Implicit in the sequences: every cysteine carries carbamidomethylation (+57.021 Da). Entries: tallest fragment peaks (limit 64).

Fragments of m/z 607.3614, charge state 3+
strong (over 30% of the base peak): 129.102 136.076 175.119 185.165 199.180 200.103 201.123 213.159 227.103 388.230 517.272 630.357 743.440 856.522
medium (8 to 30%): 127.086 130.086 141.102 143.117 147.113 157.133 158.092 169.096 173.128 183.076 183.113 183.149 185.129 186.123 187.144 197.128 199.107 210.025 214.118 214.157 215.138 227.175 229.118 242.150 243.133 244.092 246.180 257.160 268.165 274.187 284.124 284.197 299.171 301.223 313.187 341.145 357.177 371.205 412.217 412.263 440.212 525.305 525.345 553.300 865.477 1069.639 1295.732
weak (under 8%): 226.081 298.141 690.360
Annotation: 175.119 -> y1 +R, 274.187 -> y2 +V, 388.230 -> y3 +N, 517.272 -> y4 +E, 630.357 -> y5 +L, 743.440 -> y6 +L, 856.522 -> y7 +L, 1069.639 -> y10 +GGV, 1295.732 -> y12 +PE, 213.159 -> b2 +LV, 284.197 -> b3 +A, 525.345 -> b5 +QI, 865.477 -> b9, 158.092 -> y1-NH3, 257.160 -> y2-NH3, 371.205 -> y3-NH3, 185.165 -> a2, 186.123 -> internal-NV-CO, 199.107 -> internal-PE-CO, 199.180 -> internal-LL-CO, 200.103 -> internal-AQ, 214.118 -> internal-NV, 214.157 -> internal-QI-CO, 215.138 -> internal-LE-CO, 226.081 -> internal-EN-H2O, 227.103 -> internal-PE, 227.175 -> internal-LL, 242.150 -> internal-QI, 243.133 -> internal-LE, 244.092 -> internal-EN, 284.124 -> internal-PEG, 299.171 -> internal-VAQ, 313.187 -> internal-AQI, 341.145 -> internal-PEGG, 357.177 -> internal-LEN, 440.212 -> internal-PEGGV, 553.300 -> internal-PEGGVL
Top candidate: LVAQIPEGGVLLLENVR
Assignment confidence: 50%
Runners-up: LVAQLPEGGVLLLENVR (50%)

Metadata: Peptides were generated by digestion with trypsin. The experiment used HCD for fragmentation.